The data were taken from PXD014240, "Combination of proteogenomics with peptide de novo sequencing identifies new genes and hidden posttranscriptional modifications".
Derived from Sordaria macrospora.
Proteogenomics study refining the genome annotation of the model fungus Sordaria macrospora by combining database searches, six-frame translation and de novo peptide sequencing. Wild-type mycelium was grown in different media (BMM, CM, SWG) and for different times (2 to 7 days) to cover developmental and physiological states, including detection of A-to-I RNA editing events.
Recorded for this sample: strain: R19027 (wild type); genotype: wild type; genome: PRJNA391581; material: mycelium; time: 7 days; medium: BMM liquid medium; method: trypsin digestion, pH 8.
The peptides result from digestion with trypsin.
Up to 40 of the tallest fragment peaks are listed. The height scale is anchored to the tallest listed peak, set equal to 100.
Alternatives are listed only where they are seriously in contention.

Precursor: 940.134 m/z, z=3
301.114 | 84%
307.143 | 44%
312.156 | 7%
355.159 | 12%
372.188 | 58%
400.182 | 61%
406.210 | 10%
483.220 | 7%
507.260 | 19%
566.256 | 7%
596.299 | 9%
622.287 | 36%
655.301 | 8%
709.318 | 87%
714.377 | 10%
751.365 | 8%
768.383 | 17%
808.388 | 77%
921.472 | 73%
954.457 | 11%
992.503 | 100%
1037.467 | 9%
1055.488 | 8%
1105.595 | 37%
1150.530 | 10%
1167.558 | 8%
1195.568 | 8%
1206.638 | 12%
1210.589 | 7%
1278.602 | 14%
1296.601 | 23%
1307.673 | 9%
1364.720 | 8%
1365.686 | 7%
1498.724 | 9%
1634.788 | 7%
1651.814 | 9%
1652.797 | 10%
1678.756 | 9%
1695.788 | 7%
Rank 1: GENVPVDGNTAIADTGTTLALVSDTVC[Carbamidomethyl]K [0.99]
Chemical formula: C117H196N32O46S
Calculated mass: 2817.3702 Da
Bond coverage: 16 of 27
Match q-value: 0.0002
Stretches of unproven order: G1-N3, P5-V6, D7-I12, A13-T15, C27-K28
Assignments:
301.114 | 84% "b3"
307.143 | 44% "y2"
312.156 | 7% "internal-PVD"
355.159 | 12% "y6^2"
372.188 | 58% "a4"
400.182 | 61% "b4"
406.210 | 10% "y3"
483.220 | 7% "internal-PVDGN"
507.260 | 19% "y4"
566.256 | 7% "n/a"
596.299 | 9% "b6"
622.287 | 36% "y5"
655.301 | 8% "n/a"
709.318 | 87% "y6"
714.377 | 10% "n/a"
751.365 | 8% "n/a"
768.383 | 17% "n/a"
808.388 | 77% "y7"
921.472 | 73% "y8"
954.457 | 11% "n/a"
992.503 | 100% "y9"
1037.467 | 9% "b11-NH3"
1055.488 | 8% "n/a"
1105.595 | 37% "y10"
1150.530 | 10% "b12-NH3"
1167.558 | 8% "b12"
1195.568 | 8% "n/a"
1206.638 | 12% "y11"
1210.589 | 7% "n/a"
1278.602 | 14% "n/a"
1296.601 | 23% "n/a"
1307.673 | 9% "y12"
1364.720 | 8% "y13"
1365.686 | 7% "n/a"
1498.724 | 9% "n/a"
1634.788 | 7% "y16-NH3"
1651.814 | 9% "y16"
1652.797 | 10% "n/a"
1678.756 | 9% "n/a"
1695.788 | 7% "b18-H2O"